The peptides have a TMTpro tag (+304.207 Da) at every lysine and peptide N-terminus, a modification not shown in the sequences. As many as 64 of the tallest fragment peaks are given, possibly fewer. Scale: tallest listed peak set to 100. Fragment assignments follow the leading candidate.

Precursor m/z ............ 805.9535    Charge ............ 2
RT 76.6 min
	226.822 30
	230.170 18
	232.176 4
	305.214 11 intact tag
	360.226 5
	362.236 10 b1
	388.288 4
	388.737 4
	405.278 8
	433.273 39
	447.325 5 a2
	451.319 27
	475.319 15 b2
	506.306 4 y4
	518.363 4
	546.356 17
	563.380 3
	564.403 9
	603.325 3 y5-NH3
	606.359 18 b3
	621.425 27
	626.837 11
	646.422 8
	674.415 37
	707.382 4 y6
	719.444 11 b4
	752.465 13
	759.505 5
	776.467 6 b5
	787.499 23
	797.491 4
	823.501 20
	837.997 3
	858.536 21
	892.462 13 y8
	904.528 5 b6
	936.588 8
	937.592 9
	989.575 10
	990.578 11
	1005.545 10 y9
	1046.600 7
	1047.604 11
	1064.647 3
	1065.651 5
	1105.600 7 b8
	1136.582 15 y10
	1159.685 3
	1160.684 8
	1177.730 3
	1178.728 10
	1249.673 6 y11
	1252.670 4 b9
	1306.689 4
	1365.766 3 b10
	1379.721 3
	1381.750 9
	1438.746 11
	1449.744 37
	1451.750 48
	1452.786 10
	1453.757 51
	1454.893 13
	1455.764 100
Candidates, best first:
- GIMLGQSNFLAR	confident
Modified residues: only the fixed ones | Elemental formula: C65[13C]7H120N18[15N]2O19S | Calculated monoisotopic mass: 1609.8935 Da | Precursor mass error: -0.6 ppm | Bonds covered: 9 of 11 | Order not fixed by the main ion series: S7-N8, A11-R12
Likely interfering peptide: QLQIAMGLK (2+), giving y1 (451.319), b2 (546.356), y2 (564.403), y3 (621.425), b3 (674.415), y4 (752.465), b4 (787.499), y5 (823.501), b5 (858.536), y6 (936.588), b6 (989.575), b7 (1046.600), y7 (1064.647), b8 (1159.685), y8 (1177.730)

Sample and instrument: Protease used: trypsin. The data come from Orbitrap Fusion Lumos.